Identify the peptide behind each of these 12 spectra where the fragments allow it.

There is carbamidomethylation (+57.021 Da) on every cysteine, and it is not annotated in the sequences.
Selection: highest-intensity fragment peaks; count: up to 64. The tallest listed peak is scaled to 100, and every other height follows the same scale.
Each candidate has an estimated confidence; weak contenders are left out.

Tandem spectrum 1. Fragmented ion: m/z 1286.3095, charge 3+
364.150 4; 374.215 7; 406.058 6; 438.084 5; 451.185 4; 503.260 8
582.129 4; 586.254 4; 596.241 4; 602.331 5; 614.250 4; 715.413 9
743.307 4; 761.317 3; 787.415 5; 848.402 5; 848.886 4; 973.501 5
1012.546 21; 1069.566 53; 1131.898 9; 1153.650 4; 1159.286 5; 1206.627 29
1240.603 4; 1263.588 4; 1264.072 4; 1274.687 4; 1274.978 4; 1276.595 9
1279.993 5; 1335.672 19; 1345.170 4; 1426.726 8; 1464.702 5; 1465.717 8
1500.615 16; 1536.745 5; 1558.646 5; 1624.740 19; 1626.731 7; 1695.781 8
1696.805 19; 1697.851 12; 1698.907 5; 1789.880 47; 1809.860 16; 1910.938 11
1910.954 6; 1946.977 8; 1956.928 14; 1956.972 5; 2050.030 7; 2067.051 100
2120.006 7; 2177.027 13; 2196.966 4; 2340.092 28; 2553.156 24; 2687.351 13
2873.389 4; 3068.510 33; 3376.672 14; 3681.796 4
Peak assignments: [(364.150, "b3"), (787.415, "b7"), (973.501, "b18 2+"), (1240.603, "b12"), (1276.595, "b24-NH3 2+"), (1279.993, "p-H2O 3+"), (1335.672, "y26-NH3 2+"), (1464.702, "y15-NH3"), (1465.717, "y15-NH3 iso1"), (1789.880, "b17"), (1910.938, "y19"), (2050.030, "y20-NH3"), (2067.051, "y20"), (2687.351, "y26"), (2873.389, "y28"), (3376.672, "y33-NH3"), (3681.796, "b36")]
Leading candidate: FTDVPARPVGEAGTYLDRPGFQHGGIGVAACWLGGAR isolated at M+1, probability 0.60

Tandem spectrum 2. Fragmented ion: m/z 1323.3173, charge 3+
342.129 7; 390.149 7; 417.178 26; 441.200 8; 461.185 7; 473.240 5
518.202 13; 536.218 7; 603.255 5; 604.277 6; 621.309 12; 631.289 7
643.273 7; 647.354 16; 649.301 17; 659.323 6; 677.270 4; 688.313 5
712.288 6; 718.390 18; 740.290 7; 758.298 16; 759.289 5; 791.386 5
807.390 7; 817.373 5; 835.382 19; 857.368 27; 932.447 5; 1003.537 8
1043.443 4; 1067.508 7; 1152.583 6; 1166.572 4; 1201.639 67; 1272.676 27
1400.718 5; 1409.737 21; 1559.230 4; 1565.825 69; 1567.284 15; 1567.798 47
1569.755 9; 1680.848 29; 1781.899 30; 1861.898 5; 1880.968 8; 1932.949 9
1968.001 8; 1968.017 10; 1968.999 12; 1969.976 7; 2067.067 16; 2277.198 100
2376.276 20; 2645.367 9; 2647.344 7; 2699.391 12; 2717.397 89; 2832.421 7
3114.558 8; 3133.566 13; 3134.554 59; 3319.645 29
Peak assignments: [(342.129, "int(DPE)"), (390.149, "b3-H2O"), (417.178, "int(PGFD)"), (441.200, "int(PEDV)"), (461.185, "b4-H2O"), (473.240, "int(PEVF)"), (536.218, "b5"), (621.309, "a6"), (631.289, "b6-H2O"), (643.273, "int(PGFDPE)"), (647.354, "y5"), (649.301, "b6"), (718.390, "y6"), (807.390, "a7"), (817.373, "b7-H2O"), (835.382, "b7"), (1003.537, "y8"), (1201.639, "y10"), (1272.676, "y11"), (1409.737, "y12"), (1565.825, "y14"), (1567.284, "y29 2+"), (1567.798, "y29 2+ iso1"), (1680.848, "y15"), (1781.899, "y16"), (1880.968, "y17"), (1968.001, "y18"), (1968.999, "y18 iso1"), (1969.976, "y18 iso2"), (2067.067, "y19"), (2277.198, "y21"), (2376.276, "y22"), (2699.391, "y25-H2O"), (2717.397, "y25"), (2832.421, "y26"), (3133.566, "y29"), (3319.645, "y30")]
Leading candidate: EMFAGLWPGFDPEDVPIVSVTN[Deamidated]GVHAPTWVAPEVFR, probability 0.99
Molecular formula: C186H267N43O52S
Intensity explained: 76%
Bond coverage: 19 of 35

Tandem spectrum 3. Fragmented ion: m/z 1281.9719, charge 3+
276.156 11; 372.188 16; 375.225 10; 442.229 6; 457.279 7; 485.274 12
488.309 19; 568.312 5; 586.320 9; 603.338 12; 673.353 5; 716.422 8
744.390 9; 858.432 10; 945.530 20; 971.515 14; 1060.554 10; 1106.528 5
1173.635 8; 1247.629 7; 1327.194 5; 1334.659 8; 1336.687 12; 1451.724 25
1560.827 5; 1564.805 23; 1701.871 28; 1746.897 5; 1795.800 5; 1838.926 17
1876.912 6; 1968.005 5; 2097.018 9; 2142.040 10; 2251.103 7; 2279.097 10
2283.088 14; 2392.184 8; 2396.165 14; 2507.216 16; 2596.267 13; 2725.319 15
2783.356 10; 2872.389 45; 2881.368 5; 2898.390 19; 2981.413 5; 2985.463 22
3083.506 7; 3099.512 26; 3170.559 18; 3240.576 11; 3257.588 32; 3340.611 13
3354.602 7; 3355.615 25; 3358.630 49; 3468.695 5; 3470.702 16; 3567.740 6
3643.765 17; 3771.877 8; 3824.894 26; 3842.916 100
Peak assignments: [(276.156, "y2"), (372.188, "b4"), (375.225, "y3"), (457.279, "a5"), (485.274, "b5"), (488.309, "y4"), (568.312, "b6-H2O"), (586.320, "b6"), (603.338, "y5"), (673.353, "b7"), (716.422, "y6"), (744.390, "b8"), (858.432, "b9"), (945.530, "y8"), (971.515, "b10"), (1060.554, "y9"), (1106.528, "y18 2+"), (1173.635, "y10"), (1247.629, "b12"), (1334.659, "b13"), (1336.687, "y11"), (1451.724, "y12"), (1560.827, "b15"), (1564.805, "y13"), (1701.871, "y14"), (1746.897, "b17"), (1838.926, "y15"), (2097.018, "y17"), (2142.040, "b20"), (2251.103, "a21"), (2279.097, "b21"), (2283.088, "y19"), (2392.184, "b22"), (2396.165, "y20"), (2507.216, "b23"), (2596.267, "y22"), (2725.319, "y23"), (2783.356, "b25"), (2872.389, "y24"), (2881.368, "b26-NH3"), (2898.390, "b26"), (2981.413, "b27-H2O"), (2985.463, "y25"), (3099.512, "y26"), (3170.559, "y27"), (3240.576, "b29"), (3257.588, "y28"), (3340.611, "y29-H2O"), (3355.615, "b30"), (3358.630, "y29"), (3468.695, "b31"), (3567.740, "b32"), (3643.765, "y32"), (3771.877, "y33"), (3842.916, "p")]
Leading candidate: AKGDITSANIFESILADEEHHIDYLDTQLDLVEK isolated at M+1, probability 0.99
Molecular formula: C169H264N42O60
Intensity explained: 91%
Bond coverage: 29 of 33

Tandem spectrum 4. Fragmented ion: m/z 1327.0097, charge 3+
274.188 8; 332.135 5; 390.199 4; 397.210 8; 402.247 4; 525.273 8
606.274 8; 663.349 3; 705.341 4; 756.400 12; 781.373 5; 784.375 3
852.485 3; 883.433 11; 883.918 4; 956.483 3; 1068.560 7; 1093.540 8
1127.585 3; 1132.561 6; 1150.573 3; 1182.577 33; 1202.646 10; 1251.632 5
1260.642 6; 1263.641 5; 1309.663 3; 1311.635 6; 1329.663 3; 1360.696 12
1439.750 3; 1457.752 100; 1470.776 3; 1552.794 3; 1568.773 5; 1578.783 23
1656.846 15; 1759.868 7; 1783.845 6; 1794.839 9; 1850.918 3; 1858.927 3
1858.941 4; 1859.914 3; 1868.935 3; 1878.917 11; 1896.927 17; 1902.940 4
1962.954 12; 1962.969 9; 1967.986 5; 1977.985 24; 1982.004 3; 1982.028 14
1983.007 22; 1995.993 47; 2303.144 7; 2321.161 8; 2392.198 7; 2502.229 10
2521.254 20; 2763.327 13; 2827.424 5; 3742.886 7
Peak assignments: [(332.135, "b3-H2O"), (390.199, "y4"), (397.210, "int(PLDA)"), (525.273, "int(PLDAQ)"), (606.274, "y6"), (663.349, "b6"), (705.341, "y7"), (883.918, "b17-NH3 2+"), (1093.540, "y11"), (1132.561, "b11-H2O"), (1150.573, "b11"), (1251.632, "b24-H2O 2+"), (1260.642, "b24 2+"), (1263.641, "y13"), (1360.696, "y14"), (1439.750, "y15-H2O"), (1457.752, "y15"), (1656.846, "y17"), (1783.845, "b17"), (1858.927, "b36 2+"), (1868.935, "a18"), (1878.917, "b18-H2O"), (1896.927, "b18"), (1967.986, "a19"), (1977.985, "b19-H2O"), (1982.004, "y20"), (1983.007, "y20 iso1"), (1995.993, "b19"), (2303.144, "b22-H2O"), (2321.161, "b22"), (2392.198, "b23"), (2502.229, "b24-H2O"), (2827.424, "y28"), (3742.886, "y37")]
Leading candidate: HPDTLVVTTADHGHSSQIVPLDAQPPGLSSTLVTDEGGK isolated at M+2, probability 0.90
Molecular formula: C171H274N48O61
Intensity explained: 62%
Bond coverage: 16 of 38

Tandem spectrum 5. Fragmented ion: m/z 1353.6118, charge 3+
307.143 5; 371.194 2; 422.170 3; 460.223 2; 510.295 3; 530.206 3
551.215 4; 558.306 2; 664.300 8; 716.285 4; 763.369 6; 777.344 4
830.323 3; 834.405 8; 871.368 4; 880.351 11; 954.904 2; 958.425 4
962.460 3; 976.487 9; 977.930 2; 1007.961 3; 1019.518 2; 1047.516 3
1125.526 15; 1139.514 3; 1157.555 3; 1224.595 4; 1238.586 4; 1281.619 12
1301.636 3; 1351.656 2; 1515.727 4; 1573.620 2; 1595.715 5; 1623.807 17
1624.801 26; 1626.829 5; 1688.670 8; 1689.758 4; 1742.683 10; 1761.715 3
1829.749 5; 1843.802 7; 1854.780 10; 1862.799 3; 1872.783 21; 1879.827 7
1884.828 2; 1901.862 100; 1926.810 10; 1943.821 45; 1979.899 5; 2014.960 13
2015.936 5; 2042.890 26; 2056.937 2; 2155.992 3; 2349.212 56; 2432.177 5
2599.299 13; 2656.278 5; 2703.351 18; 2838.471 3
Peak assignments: [(307.143, "y2"), (371.194, "int(DALA)"), (422.170, "y3"), (530.206, "b5"), (551.215, "y4"), (664.300, "y5"), (716.285, "b6"), (763.369, "y6"), (830.323, "b7"), (834.405, "y7"), (880.351, "b15 2+"), (958.425, "b8"), (962.460, "y8"), (1007.961, "y18 2+"), (1125.526, "y9"), (1224.595, "y10"), (1281.619, "y11"), (1515.727, "y13"), (1573.620, "b13"), (1688.670, "b14"), (1689.758, "y15"), (1742.683, "b15-NH3"), (1854.780, "b16-H2O"), (1872.783, "b16"), (1879.827, "b17-CH4SO"), (1884.828, "y17-NH3"), (1901.862, "y17"), (1926.810, "b17-NH3"), (1943.821, "b17"), (2014.960, "y18"), (2015.936, "y18 iso1"), (2042.890, "b18"), (2155.992, "b19")]
Leading candidate: TSGHM[Oxidation]WNKDDQEQDALAVIPDSSYAGVYQAVIEDCK isolated at M+2, probability 0.98
Molecular formula: C173H262N46O63S2
Intensity explained: 62%
Bond coverage: 23 of 35

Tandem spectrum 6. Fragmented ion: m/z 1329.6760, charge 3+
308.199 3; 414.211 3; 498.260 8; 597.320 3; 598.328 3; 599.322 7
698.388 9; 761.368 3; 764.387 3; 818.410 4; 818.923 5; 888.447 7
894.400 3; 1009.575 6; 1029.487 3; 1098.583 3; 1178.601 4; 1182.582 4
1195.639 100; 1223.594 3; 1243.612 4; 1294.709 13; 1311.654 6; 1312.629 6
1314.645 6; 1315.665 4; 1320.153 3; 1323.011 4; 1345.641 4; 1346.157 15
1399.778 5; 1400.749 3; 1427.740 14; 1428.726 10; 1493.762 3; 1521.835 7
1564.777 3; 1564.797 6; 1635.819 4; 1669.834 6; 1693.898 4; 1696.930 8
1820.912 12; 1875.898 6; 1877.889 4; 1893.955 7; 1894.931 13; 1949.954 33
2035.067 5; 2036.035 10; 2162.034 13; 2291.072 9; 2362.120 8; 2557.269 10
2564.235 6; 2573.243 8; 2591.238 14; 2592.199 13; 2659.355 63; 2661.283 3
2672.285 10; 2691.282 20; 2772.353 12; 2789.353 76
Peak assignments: [(308.199, "int(PPI)"), (414.211, "b3"), (498.260, "y4"), (597.320, "y5"), (598.328, "y10 2+"), (599.322, "int(PPIYQ)"), (698.388, "int(PPIYQV)"), (818.410, "b14 2+"), (818.923, "b14 2+ iso1"), (888.447, "y7"), (1029.487, "b8"), (1098.583, "y9"), (1178.601, "y10-NH3"), (1195.639, "y10"), (1223.594, "b22-NH3 2+"), (1243.612, "b10"), (1294.709, "y11"), (1314.645, "b11"), (1315.665, "b11 iso1"), (1323.011, "p-NH3 3+"), (1345.641, "b25 2+"), (1346.157, "b25 2+ iso1"), (1427.740, "b12"), (1428.726, "b12 iso1"), (1521.835, "y14"), (1564.777, "b13"), (1635.819, "b14"), (1693.898, "y16"), (1820.912, "b16"), (1949.954, "b17"), (2035.067, "y19"), (2162.034, "b19"), (2291.072, "b20"), (2362.120, "b21"), (2557.269, "y24"), (2573.243, "b24-H2O"), (2591.238, "b24"), (2592.199, "b24 iso1"), (2672.285, "b25-H2O"), (2772.353, "b26-NH3"), (2789.353, "b26")]
Leading candidate: EQRPQNFETLAIHAGQEPDEATGAVVPPIYQVSTYK isolated at M+3, probability 0.90
Molecular formula: C177H271N47O58
Intensity explained: 71%
Bond coverage: 20 of 35

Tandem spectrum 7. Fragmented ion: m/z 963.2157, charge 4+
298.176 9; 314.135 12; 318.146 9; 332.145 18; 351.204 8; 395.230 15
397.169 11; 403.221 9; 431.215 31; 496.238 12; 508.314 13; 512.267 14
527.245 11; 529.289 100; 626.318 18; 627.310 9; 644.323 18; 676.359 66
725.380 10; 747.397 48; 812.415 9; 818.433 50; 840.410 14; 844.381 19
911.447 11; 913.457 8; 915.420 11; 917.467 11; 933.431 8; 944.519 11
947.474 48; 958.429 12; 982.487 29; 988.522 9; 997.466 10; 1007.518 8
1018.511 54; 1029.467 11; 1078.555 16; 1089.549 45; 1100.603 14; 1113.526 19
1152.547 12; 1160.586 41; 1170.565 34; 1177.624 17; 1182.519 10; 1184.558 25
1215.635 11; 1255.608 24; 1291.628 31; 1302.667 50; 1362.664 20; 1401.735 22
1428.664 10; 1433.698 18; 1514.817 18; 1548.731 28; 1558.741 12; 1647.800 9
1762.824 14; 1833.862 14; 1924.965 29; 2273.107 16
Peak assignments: [(298.176, "int(PLS)"), (314.135, "b3-H2O"), (332.145, "b3"), (403.221, "a4"), (431.215, "b4"), (512.267, "b5-H2O"), (527.245, "int(PATGEA)"), (529.289, "y4"), (626.318, "b6-H2O"), (644.323, "b6"), (676.359, "y5"), (747.397, "y6"), (812.415, "b8"), (818.433, "y7"), (913.457, "b9"), (947.474, "y8"), (1018.511, "y9"), (1089.549, "y10"), (1152.547, "b12-H2O"), (1160.586, "y11"), (1170.565, "b12"), (1291.628, "y12"), (1362.664, "y13"), (1433.698, "y14"), (1548.731, "y15"), (1558.741, "b16-H2O"), (1647.800, "y16"), (1762.824, "y17"), (1833.862, "y18"), (2273.107, "y23")]
Leading candidate: TTEVVNPATGEAYATAPLSAAADVDAAMAAAEAAFPAWR isolated at M+1, probability 0.99
Molecular formula: C169H258N44O57S
Intensity explained: 62%
Bond coverage: 22 of 38

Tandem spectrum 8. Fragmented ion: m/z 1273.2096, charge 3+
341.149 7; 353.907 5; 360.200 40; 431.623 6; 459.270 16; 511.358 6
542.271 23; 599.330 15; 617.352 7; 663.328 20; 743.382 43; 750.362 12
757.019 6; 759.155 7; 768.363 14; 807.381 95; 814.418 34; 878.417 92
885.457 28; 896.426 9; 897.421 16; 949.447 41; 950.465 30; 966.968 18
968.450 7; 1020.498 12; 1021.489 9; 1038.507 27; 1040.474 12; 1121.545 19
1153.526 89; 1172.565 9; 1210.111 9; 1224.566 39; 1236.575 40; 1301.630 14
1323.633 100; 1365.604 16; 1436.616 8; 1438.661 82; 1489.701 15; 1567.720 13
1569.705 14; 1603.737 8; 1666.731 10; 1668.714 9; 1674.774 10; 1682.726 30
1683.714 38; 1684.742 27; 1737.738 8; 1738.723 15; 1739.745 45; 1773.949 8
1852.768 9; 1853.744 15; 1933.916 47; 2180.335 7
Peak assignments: [(341.149, "int(PQD)"), (360.200, "y3"), (459.270, "y4"), (542.271, "b6"), (599.330, "y6-CH4SO"), (663.328, "y6"), (743.382, "y8-CH4SO"), (750.362, "y7"), (768.363, "b8"), (807.381, "y8"), (814.418, "y9-CH4SO"), (878.417, "y9"), (885.457, "y10-CH4SO"), (896.426, "b10"), (897.421, "b10 iso1"), (949.447, "y10"), (950.465, "y10 iso1"), (1020.498, "y11"), (1021.489, "b12-NH3"), (1038.507, "b12"), (1121.545, "y12"), (1153.526, "b13"), (1172.565, "y13-CH4SO"), (1224.566, "b14"), (1236.575, "y13"), (1301.630, "y14-CH4SO"), (1323.633, "b15"), (1365.604, "y14"), (1438.661, "b16"), (1567.720, "b17"), (1666.731, "y17"), (1682.726, "b18"), (1683.714, "b18 iso1"), (1684.742, "b18 iso2"), (1737.738, "y18"), (1738.723, "y18 iso1"), (1739.745, "b19"), (1852.768, "y19"), (1853.744, "y19 iso1")]
Leading candidate: AGGAERPEGAAADAVDEDGPQDADDAEDTAAAGSGM[Oxidation]VGQR isolated at M+1, probability 0.99
Molecular formula: C149H234N48O68S
Intensity explained: 85%
Bond coverage: 25 of 39

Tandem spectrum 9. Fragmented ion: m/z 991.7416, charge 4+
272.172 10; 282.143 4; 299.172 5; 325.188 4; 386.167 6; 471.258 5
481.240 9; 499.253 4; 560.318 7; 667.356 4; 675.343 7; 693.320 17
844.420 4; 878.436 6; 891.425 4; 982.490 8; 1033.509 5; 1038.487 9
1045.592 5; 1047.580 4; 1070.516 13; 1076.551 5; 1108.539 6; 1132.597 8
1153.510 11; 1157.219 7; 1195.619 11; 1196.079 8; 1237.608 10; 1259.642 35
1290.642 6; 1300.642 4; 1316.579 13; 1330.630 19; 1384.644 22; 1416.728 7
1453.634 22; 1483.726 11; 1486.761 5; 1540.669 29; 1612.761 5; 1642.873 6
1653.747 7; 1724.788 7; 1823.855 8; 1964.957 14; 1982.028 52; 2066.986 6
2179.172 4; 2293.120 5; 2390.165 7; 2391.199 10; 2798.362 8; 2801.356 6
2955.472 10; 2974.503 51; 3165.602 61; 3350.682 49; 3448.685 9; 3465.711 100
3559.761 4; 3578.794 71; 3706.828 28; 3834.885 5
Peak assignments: [(325.188, "int(PGAV)"), (386.167, "b5"), (471.258, "a6"), (481.240, "b6-H2O"), (499.253, "b6"), (560.318, "y4"), (675.343, "y5"), (891.425, "y7"), (1038.487, "y8"), (1153.510, "y9"), (1316.579, "y10"), (1453.634, "y11"), (1540.669, "y12"), (1653.747, "y13"), (1724.788, "y14"), (1823.855, "y15"), (2293.120, "y20"), (2390.165, "y21"), (2391.199, "y21 iso1"), (2955.472, "y27"), (3165.602, "y29"), (3350.682, "y31"), (3448.685, "y32-NH3"), (3465.711, "y32"), (3578.794, "y33")]
Leading candidate: GAGAELN[Deamidated]GQPLRPGSPAPGAVLEVAISHYDFTDDEQKR, probability 0.85
Molecular formula: C172H267N49O59
Intensity explained: 52%
Bond coverage: 18 of 37

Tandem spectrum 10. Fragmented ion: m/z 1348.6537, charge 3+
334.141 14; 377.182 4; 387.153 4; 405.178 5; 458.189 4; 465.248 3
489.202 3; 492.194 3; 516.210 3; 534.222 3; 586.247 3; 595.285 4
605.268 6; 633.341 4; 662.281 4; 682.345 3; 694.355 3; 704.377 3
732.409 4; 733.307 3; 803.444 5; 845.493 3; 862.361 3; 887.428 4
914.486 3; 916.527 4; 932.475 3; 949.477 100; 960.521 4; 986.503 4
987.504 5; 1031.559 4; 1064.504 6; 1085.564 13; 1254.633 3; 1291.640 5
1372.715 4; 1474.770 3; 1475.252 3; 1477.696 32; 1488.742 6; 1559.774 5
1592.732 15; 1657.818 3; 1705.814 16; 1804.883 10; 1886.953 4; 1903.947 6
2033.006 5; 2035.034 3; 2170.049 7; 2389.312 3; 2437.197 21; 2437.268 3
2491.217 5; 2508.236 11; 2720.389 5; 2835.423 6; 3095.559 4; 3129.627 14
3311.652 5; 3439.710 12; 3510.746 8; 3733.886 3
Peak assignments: [(334.141, "b3"), (377.182, "y3"), (387.153, "int(DAAE)"), (405.178, "b4"), (465.248, "int(VHEV)"), (516.210, "b5-H2O"), (534.222, "b5"), (595.285, "y5"), (633.341, "int(PAVHEV)"), (662.281, "b7"), (694.355, "y6"), (862.361, "b9"), (949.477, "y9"), (1064.504, "y10"), (1254.633, "y24 2+"), (1291.640, "y12"), (1474.770, "y28 2+"), (1475.252, "y28 2+ iso1"), (1477.696, "y14"), (1592.732, "y15"), (1705.814, "y16"), (1804.883, "y17"), (1903.947, "y18"), (2033.006, "y19"), (2170.049, "y20"), (2437.197, "y23"), (2491.217, "y24-NH3"), (2508.236, "y24"), (2720.389, "y26"), (2835.423, "y27"), (3311.652, "y31"), (3439.710, "y33"), (3510.746, "y34")]
Leading candidate: FDAAEAGAESFIDLVAPAVHEVVLN[Deamidated]GENLDPGTVFADSR, probability 0.99
Molecular formula: C179H271N45O62
Intensity explained: 71%
Bond coverage: 25 of 38

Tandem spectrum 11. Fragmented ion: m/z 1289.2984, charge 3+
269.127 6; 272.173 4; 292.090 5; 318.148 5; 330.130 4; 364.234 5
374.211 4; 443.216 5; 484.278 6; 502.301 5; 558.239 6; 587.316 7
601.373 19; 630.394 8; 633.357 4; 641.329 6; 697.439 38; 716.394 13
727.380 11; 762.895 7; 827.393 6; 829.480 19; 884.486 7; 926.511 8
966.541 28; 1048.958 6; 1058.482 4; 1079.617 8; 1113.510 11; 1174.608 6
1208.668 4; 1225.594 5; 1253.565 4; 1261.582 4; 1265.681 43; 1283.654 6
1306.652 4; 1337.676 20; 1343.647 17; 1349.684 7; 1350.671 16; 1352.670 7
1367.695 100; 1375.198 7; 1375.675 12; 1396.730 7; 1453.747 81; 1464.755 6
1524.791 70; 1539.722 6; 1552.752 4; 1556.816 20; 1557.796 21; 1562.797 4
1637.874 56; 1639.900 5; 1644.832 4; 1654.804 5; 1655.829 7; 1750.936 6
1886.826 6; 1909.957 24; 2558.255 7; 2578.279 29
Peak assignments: [(330.130, "int(AEE)"), (364.234, "int(LHL)"), (443.216, "b4"), (502.301, "y4"), (558.239, "b5"), (601.373, "y5"), (633.357, "y11 2+"), (716.394, "y6"), (727.380, "y13 2+"), (762.895, "y14 2+"), (829.480, "y7"), (926.511, "y17 2+"), (966.541, "y8"), (1048.958, "b19-H2O 2+"), (1079.617, "y9"), (1208.668, "y10"), (1225.594, "a11"), (1253.565, "b11"), (1265.681, "y11"), (1306.652, "y24 2+"), (1375.198, "y25 2+"), (1396.730, "y12"), (1453.747, "y13"), (1524.791, "y14"), (1637.874, "y15"), (1750.936, "y16")]
Leading candidate: LAEEDPSFQVHTDEETGQTIIAGMGELHLDVLVDR isolated at M+1, probability 0.80 / LAEEDPSFQVHTDEETGQ[Deamidated]TIIAGMGELHLDVLVDR, probability 0.15
Deamidation and a 13C precursor both add about 1 Da.

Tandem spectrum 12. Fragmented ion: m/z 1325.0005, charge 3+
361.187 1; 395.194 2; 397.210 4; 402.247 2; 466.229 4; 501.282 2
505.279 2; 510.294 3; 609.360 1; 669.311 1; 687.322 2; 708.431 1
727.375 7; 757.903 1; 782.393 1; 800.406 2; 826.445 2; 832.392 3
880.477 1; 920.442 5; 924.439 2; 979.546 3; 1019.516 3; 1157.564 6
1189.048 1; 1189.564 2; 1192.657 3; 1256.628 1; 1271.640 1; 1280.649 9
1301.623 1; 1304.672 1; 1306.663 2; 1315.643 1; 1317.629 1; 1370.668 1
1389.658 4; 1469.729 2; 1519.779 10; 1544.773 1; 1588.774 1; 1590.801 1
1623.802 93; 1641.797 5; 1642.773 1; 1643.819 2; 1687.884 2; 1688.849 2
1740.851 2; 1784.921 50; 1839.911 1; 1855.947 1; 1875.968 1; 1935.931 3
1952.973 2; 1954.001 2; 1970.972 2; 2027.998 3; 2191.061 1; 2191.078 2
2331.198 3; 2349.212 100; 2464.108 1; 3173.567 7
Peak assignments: [(395.194, "int(PPAE)"), (397.210, "int(EAPV)"), (466.229, "int(PPAEA)"), (501.282, "y5"), (505.279, "int(PPAPAA)"), (669.311, "b6-H2O"), (687.322, "b6"), (727.375, "y7"), (782.393, "b7-H2O"), (800.406, "b7"), (826.445, "y8"), (1256.628, "y25 2+"), (1280.649, "y12"), (1519.779, "y15"), (1590.801, "b15"), (1643.819, "y33 2+"), (1687.884, "y17"), (1784.921, "y18"), (1855.947, "y19"), (1970.972, "b19-H2O"), (3173.567, "y32")]
Leading candidate: TIEEVDLPPAEAPVEEPATEAPPAPAAPEVEVPEPTAGR, probability 0.90
Molecular formula: C175H274N42O63
Intensity explained: 29%
Bond coverage: 12 of 38

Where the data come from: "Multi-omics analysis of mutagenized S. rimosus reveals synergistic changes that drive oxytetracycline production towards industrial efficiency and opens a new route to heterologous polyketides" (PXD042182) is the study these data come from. The sample was prepared from Streptomyces rimosus subsp. rimosus. Digestion of the proteins employed trypsin. The mass spectrometer used for acquisition was Q Exactive HF. Fragment m/z values are singly charged equivalents where a charge could be assigned, and as recorded otherwise.